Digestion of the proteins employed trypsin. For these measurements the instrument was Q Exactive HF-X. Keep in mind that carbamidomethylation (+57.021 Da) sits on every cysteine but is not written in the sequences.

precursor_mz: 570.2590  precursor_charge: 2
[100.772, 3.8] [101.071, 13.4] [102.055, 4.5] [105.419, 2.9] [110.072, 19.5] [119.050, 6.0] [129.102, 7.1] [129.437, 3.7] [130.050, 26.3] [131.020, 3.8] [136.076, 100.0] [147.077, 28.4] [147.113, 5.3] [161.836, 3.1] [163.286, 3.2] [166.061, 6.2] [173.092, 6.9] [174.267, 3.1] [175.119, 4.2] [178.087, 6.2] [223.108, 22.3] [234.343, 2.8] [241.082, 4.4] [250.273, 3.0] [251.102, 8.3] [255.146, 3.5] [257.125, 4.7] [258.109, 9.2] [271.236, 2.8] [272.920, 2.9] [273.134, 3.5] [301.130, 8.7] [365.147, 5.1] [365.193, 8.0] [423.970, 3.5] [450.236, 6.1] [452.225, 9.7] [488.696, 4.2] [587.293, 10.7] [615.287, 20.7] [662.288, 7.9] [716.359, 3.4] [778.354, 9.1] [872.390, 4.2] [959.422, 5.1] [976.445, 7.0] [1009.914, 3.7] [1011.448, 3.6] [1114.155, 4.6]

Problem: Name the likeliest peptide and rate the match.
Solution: YSNIHYSQQ
Probability correct: 0.99

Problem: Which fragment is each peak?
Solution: Imm-Q at 101.071; Imm-H at 110.072; y1-NH3 at 130.050; Imm-Y at 136.076; y1 at 147.077; a2 at 223.108; b2 at 251.102; y2-H2O at 257.125; y2-NH3 at 258.109; int. HY-CO at 273.134; int. HY at 301.130; b3 at 365.147; int. NIH at 365.193; int. SNIH at 452.225; a5 at 587.293; b5 at 615.287; y5 at 662.288; b6 at 778.354; y7-NH3 at 872.390; y8-NH3 at 959.422; y8 at 976.445

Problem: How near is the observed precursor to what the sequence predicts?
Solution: The m/z should be 570.2594 in theory, so the error is -0.8 ppm.

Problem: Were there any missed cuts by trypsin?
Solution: It has none.

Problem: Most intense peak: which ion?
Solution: m/z 136.076 corresponds to Imm-Y, i.e. the immonium ion of tyrosine.